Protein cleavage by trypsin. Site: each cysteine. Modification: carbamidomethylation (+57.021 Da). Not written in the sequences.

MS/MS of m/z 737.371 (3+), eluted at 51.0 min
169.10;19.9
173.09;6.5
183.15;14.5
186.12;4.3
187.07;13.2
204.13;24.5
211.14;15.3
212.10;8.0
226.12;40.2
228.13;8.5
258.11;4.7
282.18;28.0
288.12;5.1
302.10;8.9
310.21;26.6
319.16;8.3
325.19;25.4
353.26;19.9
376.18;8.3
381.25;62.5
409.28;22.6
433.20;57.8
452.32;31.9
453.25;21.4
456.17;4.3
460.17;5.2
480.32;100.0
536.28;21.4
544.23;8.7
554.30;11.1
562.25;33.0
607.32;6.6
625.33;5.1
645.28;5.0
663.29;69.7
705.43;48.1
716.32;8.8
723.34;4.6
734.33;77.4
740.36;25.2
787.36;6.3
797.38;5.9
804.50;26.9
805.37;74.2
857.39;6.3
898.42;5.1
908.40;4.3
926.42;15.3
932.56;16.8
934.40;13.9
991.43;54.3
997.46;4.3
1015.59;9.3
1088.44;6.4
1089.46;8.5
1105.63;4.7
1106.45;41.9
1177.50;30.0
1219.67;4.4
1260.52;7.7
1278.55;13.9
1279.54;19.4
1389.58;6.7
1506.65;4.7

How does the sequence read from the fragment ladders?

The precursor's neutral mass is 2209.091 Da, given m/z 737.371 and charge 3+.

y ladder from the C-terminus, baseline water + proton = 19.018:
y2 204.13: +185.11 = perhaps G + K (order unknown)
y3 319.16: +115.03 = D
y4 376.18: +57.02 = G
y5 433.20: +57.02 = G
y6 562.25: +129.05 = E
y7 663.29: +101.04 = T
y8 734.33: +71.04 = A
y9 805.37: +71.04 = A
y10 934.40: +129.03 = E
y11 991.43: +57.03 = G
y12 1106.45: +115.02 = D
y13 1177.50: +71.05 = A
y14 1278.55: +101.05 = T
From the final y ion to the whole peptide (MH+): 931.55 = a gap, left open

b ions: N-terminus first, starting mass one proton (1.007):
b2 169.10: +168.09 = perhaps A + P (order unknown)
b3 282.18: +113.08 = L/I
b4 381.25: +99.07 = V
b5 480.32: +99.07 = V
b7 705.43: +225.11 = perhaps P + Q (order unknown)
b8 804.50: +99.07 = V
b9 932.56: +128.06 = Q
b(n) 1219.67: +287.11 = perhaps T + W (order unknown)

From these steps alone: (168.09 Da)LVV(225.11 Da)VQTADGEAATEGGD(185.11 Da). I and L are not distinguished.

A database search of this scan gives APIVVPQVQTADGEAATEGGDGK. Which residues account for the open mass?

168.09 = AP (calculated 168.090)
225.11 = PQ (calculated 225.111)
185.11 = GK (calculated 185.116)
Whole peptide: calculated 2209.086 Da, measured 2209.091.

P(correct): 99%
Annotated peaks:
b2+ 169.10
int. TA 173.09
int. PI-CO 183.15
y2-H2O+ 186.12
int. AD 187.07
y2+ 204.13
int. PI 211.14
int. PQ 226.12
int. QV 228.13
int. GEA 258.11
b3+ 282.18
int. TAD 288.12
int. DGE 302.10
int. PIV 310.21
y3+ 319.16
int. VPQ 325.19
a4+ 353.26
y4+ 376.18
b4+ 381.25
int. PIVV 409.28
y5+ 433.20
a5+ 452.32
int. PQVQ 453.25
b5+ 480.32
y6-H2O+ 544.23
int. PQVQT 554.30
y6+ 562.25
int. PQVQTA 625.33
y7-H2O+ 645.28
y7+ 663.29
b7+ 705.43
y8-H2O+ 716.32
y8+ 734.33
y9-H2O+ 787.36
b8+ 804.50
y9+ 805.37
y18-NH3++ 857.39
b9+ 932.56
y10+ 934.40
y11+ 991.43
b10-H2O+ 1015.59
y12-H2O+ 1088.44
y12+ 1106.45
y13+ 1177.50
b12+ 1219.67
y14-H2O+ 1260.52
y14+ 1278.55
y15-NH3+ 1389.58